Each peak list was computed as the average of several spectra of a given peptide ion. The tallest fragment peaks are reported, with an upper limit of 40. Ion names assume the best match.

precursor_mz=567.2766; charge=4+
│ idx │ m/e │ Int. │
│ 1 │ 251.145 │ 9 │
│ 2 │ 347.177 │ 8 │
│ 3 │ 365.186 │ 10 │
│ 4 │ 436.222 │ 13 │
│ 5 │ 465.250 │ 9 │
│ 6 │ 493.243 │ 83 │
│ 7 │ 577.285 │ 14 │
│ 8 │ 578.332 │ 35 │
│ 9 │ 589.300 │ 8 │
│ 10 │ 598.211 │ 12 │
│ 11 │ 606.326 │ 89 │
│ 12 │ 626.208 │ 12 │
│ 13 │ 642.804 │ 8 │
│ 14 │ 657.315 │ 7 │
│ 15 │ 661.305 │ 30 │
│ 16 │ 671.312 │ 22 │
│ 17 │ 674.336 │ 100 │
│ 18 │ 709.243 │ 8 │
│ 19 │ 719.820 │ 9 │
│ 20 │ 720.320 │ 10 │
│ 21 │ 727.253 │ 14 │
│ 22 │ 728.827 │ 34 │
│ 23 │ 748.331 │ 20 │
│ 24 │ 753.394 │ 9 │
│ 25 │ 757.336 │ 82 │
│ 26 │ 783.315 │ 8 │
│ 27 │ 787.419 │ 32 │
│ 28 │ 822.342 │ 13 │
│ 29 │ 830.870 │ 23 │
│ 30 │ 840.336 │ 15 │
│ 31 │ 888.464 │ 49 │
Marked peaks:
y5	577.285
y6	674.336
y7	787.419
y8	888.464
y12++	642.804
y13++	671.312
y14++	728.827
y15++	757.336
y16++	830.870
b2	251.145
b3	365.186
b4	436.222
b5	493.243
b6	606.326
b7	753.394
y6-NH3	657.315
y14-H2O++	719.820
y15-H2O++	748.331
b3-H2O	347.177
b6-NH3	589.300
a5	465.250
a6	578.332
y14-H2O++ iso1	720.320
First choice: HLNAGIFGN(deam)GSDGHTLPSEVSR [0.99]
Calculated mass: 2265.0774 Da

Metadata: The sample was sourced from Zea mays. The data were collected using CID fragmentation.